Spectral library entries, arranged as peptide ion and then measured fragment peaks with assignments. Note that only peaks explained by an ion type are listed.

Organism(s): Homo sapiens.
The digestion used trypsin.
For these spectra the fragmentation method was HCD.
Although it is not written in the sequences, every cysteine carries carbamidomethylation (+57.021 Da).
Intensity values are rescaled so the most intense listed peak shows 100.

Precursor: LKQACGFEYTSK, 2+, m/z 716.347
* 129.102/100 [y1-H2O+]
* 1062.450/26 [y9+]
* 1190.507/26 [y10+]
* 242.185/23 [b2+]
* 659.805/19 [y11++]
* 1173.486/18 [y10-NH3+]
* 370.243/16 [b3+]
* 991.414/16 [y8+]
* 234.143/13 [y2+]
* 831.384/12 [y7+]
* 498.254/11 [y4+]
* 335.190/9 [y3+]
* 586.752/8 [y10-H2O++]
* 627.294/7 [y5+]
* 147.112/7 [y1+]
* 1172.500/6 [y10-H2O+]
* 707.838/5 [prec-NH3++]
* 441.280/4 [b4+]
* 774.364/4 [y6+]
* 130.086/3 [y1-NH3+]
* 225.159/3 [b2-NH3+]
* 200.102/3 [internal-QA]
* 205.096/3 [internal-GF]
* 136.075/3 [Imm-Y]
* 352.233/3 [b3-H2O+]
* 934.440/3 [b8+]
* 974.393/2 [y8-NH3+]
* 707.344/2 [prec-H2O++]
* 216.134/2 [y2-H2O+]
* 120.080/2 [Imm-F]
* 133.043/2 [Imm-C(cam)]
ID confidence: very strong

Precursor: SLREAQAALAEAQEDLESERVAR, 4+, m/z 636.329
* 827.436/100 [b8+]
* 801.889/81 [y14++]
* 701.849/68 [y12++]
* 766.370/57 [y13++]
* 480.267/55 [y8++]
* 175.119/47 [y1+]
* 756.400/46 [b7+]
* 858.431/39 [y15++]
* 666.331/35 [y11++]
* 685.362/33 [b6+]
* 799.443/31 [a8+]
* 201.087/26 [internal-EA]
* 185.128/26 [internal-AL]
* 102.055/26 [Imm-E]
* 602.302/23 [y10++]
* 728.405/22 [a7+]
* 940.519/21 [b9+]
* 657.820/21 [y11-NH3++]
* 101.071/20 [Imm-Q]
* 201.123/20 [b2+]
* 157.133/20 [internal-AL-CO]
* 200.103/19 [internal-AQ]
* 378.704/18 [b7++]
* 173.092/18 [internal-EA-CO]
* 414.221/18 [b8++]
* 700.376/18 [y6-NH3+]
* 537.781/17 [y9++]
* 173.128/17 [a2+]
ID confidence: very strong

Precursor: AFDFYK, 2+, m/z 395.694
* 120.081/100 [Imm-F]
* 191.119/80 [a2+]
* 572.274/74 [y4+]
* 310.177/34 [y2+]
* 719.340/32 [y5+]
* 136.076/26 [Imm-Y]
* 147.113/26 [y1+]
* 457.248/25 [y3+]
* 263.103/23 [internal-FD]
* 129.103/16 [y1-H2O+]
* 235.110/16 [internal-FD-CO]
* 219.113/12 [b2+]
* 410.171/10 [internal-FDF]
* 130.087/10 [y1-NH3+]
* 360.175/4 [y5++]
* 292.167/3 [y2-H2O+]
* 334.138/2 [b3+]
ID confidence: very strong

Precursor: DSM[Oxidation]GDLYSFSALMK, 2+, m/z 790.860
* 783.413/100 [y7+]
* 946.474/93 [y8+]
* 1231.602/65 [y11+]
* 1059.556/56 [y9+]
* 320.092/31 [internal-M[Oxidation]GD]
* 391.240/31 [y3+]
* 278.155/30 [y2+]
* 350.103/27 [b3+]
* 549.310/26 [y5+]
* 332.093/25 [b3-H2O+]
* 696.373/25 [y6+]
* 147.114/24 [y1+]
* 504.144/23 [b5-H2O+]
* 1174.586/22 [y10+]
* 407.125/19 [b4+]
* 522.153/18 [b5+]
* 462.280/16 [y4+]
* 205.065/10 [internal-M[Oxidation]G]
* 617.227/9 [b6-H2O+]
* 635.238/7 [b6+]
* 235.075/7 [internal-SM[Oxidation]]
* 129.103/7 [y1-H2O+]
* 389.112/6 [b4-H2O+]
ID confidence: very strong